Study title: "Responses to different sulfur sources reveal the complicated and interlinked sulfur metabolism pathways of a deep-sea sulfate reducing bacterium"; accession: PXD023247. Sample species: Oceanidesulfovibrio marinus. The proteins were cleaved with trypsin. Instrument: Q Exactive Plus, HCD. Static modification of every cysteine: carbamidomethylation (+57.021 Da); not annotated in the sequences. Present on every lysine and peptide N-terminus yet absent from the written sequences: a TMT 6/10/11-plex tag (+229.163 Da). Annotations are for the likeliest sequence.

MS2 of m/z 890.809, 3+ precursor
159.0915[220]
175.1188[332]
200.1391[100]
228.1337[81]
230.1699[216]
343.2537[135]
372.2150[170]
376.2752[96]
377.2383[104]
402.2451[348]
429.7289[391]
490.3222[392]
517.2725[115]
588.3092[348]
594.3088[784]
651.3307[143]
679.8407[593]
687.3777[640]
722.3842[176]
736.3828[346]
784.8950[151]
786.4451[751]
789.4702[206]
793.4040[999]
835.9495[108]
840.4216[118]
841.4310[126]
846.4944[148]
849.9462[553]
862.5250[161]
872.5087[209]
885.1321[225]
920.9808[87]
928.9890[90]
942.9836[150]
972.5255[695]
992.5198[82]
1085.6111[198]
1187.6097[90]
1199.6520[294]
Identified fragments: y1 +R = 175.1188; y3 +NL = 402.2451; y4 +D = 517.2725; y5 +A = 588.3092; y6 +V = 687.3777; y7 +V = 786.4451; y8 +W = 972.5255; y9 +L = 1085.6111; y10 +N = 1199.6520; b1 +I = 343.2537; b4 2+ +RED = 372.2150; b5 2+ +D = 429.7289; b8 +TID = 1187.6097; b8 2+ = 594.3088; b9 2+ +N = 651.3307; b10 2+ +G = 679.8407; b11 2+ +L = 736.3828; b12 2+ +N = 793.4040; b13 2+ +L = 849.9462; b14 2+ +W = 942.9836; b15 2+ +V = 992.5198; b5-NH3 = 841.4310; b12-NH3 2+ = 784.8950; precursor-NH3 3+ = 885.1321; internal LN-CO = 200.1391; internal LN = 228.1337; imm W = 159.0915; intact tag = 230.1699
Candidate peptides:
1) IREDDTIDNGLNLWVVADNLR | 0.99
Formula: C113[13C]4H189N32[15N]O38; Theoretical neutral mass: 2669.3976 Da; Explained intensity: 83%; Cleavages seen: 15 of 20; Protein's organism: Oceanidesulfovibrio marinus; Observed mass: 2669.405 Da